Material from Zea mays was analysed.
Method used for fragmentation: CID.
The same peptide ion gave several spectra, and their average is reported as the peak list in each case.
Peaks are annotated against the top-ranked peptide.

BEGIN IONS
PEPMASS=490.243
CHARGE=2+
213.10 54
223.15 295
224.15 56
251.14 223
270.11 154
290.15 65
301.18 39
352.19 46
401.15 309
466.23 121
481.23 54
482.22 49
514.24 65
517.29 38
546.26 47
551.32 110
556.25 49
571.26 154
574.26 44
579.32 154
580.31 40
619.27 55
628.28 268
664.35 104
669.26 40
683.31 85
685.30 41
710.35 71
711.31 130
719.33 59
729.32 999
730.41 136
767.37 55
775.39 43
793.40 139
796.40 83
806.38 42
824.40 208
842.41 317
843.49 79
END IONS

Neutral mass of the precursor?
In daltons, 978.471, from (m/z − 1.00728) × 2.

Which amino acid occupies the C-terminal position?
H (histidine).

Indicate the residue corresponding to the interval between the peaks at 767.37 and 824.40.
The match is glycine (G): gap 57.03, residue mass 57.02.

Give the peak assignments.
y2 +GH 213.10
y3 +G 270.11
y4 +M 401.15
y5 +I 514.24
y6 +G 571.26
y7 +G 628.28
y8 +T 729.32
y9 +I 842.41
b2 +HI 251.14
b3 +T 352.19
b5 +GG 466.23
b6 +I 579.32
b7 +M 710.35
b8 +G 767.37
b9 +G 824.40
y8-H2O 711.31
b9-H2O 806.38
a2 223.15
a6 551.32
a9 796.40
precursor-H2O^2 481.23
a2 M+1 224.15
b6 M+1 580.31

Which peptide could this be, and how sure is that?
1. HITGGIMGGH (prob. 0.99)

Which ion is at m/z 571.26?
The ion observed at m/z 571.26 is y6. It represents the last 6 residues (GIMGGH), charge 1+.